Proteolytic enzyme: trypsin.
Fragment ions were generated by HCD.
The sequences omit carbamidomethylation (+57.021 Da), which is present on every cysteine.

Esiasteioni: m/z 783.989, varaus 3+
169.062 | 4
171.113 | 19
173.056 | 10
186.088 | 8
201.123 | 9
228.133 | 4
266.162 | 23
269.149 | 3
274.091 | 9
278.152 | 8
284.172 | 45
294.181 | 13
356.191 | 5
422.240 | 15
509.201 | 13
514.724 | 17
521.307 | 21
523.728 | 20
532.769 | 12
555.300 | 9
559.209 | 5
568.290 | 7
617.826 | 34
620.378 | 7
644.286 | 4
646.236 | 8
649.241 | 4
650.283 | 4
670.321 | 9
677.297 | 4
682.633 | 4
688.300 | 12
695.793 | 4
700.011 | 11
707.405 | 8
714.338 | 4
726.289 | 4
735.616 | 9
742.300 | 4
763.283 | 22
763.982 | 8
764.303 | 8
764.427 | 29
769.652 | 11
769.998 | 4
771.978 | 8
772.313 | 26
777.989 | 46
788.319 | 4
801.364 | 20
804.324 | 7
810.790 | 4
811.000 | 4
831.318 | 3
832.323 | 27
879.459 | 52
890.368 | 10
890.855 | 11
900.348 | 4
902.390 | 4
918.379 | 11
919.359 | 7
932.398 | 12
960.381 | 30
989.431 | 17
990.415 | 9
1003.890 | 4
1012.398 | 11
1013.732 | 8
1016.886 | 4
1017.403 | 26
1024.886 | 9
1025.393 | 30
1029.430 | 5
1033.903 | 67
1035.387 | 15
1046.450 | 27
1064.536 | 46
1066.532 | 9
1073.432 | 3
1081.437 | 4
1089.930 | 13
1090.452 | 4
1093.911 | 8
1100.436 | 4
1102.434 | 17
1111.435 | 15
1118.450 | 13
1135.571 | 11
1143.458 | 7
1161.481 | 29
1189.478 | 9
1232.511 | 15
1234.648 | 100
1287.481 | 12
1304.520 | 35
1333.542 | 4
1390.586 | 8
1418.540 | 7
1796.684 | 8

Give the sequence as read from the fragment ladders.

Converting the precursor at m/z 783.989 (3+) to neutral mass gives 2348.945 Da.

Reading the y ions from the C-terminus, with water plus a proton (19.018) as the start:
y2 284.172: +265.154 = a gap that may be H + K (this step gives no order)
y4 555.300: +271.128 = a gap that may be D + R (this step gives no order)
y5 670.321: +115.021 = D
y6 801.364: +131.043 = M
y7 932.398: +131.034 = M
y8 989.431: +57.033 = G
y9 1046.450: +57.019 = G
y10 1161.481: +115.031 = D
y11 1232.511: +71.030 = A
y12 1333.542: +101.031 = T
Remainder from the last y ion to MH+: 1016.41 = an unread stretch

Reading from the N-terminal end, the b series starts at a proton (1.007):
b(n) 173.056: +172.049 = a gap that may be D + G (this step gives no order)
b(n) 559.209: +386.153 = an unread stretch
b(n) 646.236: +87.027 = S
b(n) 832.323: +186.087 = W
b(n) 960.381: +128.058 = Q
b(n) 1017.403: +57.022 = G
b(n) 1118.450: +101.047 = T
b(n) 1189.478: +71.028 = A
b(n) 1304.520: +115.042 = D

Together the steps give [172.049 Da][386.153 Da]SWQGTADGGMMD[271.128 Da][265.154 Da], with each open stretch written as its mass.

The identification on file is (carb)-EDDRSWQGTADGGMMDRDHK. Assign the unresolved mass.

- (carb)-E: calculated 172.048, observed 172.049
- DDR: calculated 386.155, observed 386.153
- RD: calculated 271.128, observed 271.128
- HK: calculated 265.154, observed 265.154
Calculated mass 2348.950 Da; observed 2348.945 Da.

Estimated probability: 0.99
Interpreted peaks: {"y2": 284.17, "y4": 555.30, "y4²⁺": 278.15, "y5": 670.32, "y6": 801.36, "y7": 932.40, "y8": 989.43, "y9": 1046.45, "y9²⁺": 523.73, "y10": 1161.48, "y11": 1232.51, "y12": 1333.54, "y13": 1390.59, "y13²⁺": 695.79, "y18³⁺": 688.30, "b1": 173.06, "b4": 559.21, "b5": 646.24, "b6": 832.32, "b7": 960.38, "b8": 1017.40, "b8²⁺": 509.20, "b9": 1118.45, "b10": 1189.48, "b11": 1304.52, "b13": 1418.54, "b18²⁺": 1033.90, "b19²⁺": 1102.43, "y2-H2O": 266.16, "y4-H2O²⁺": 269.15, "y9-NH3": 1029.43, "y9-H2O²⁺": 514.72, "y10-H2O": 1143.46, "b9-H2O": 1100.44, "b11-NH3": 1287.48, "b18-H2O²⁺": 1024.89, "b18-NH3²⁺": 1025.39, "b19-NH3²⁺": 1093.91, "a6": 804.32, "a9": 1090.45, "precursor-H2O³⁺": 777.99, "int QG": 186.09}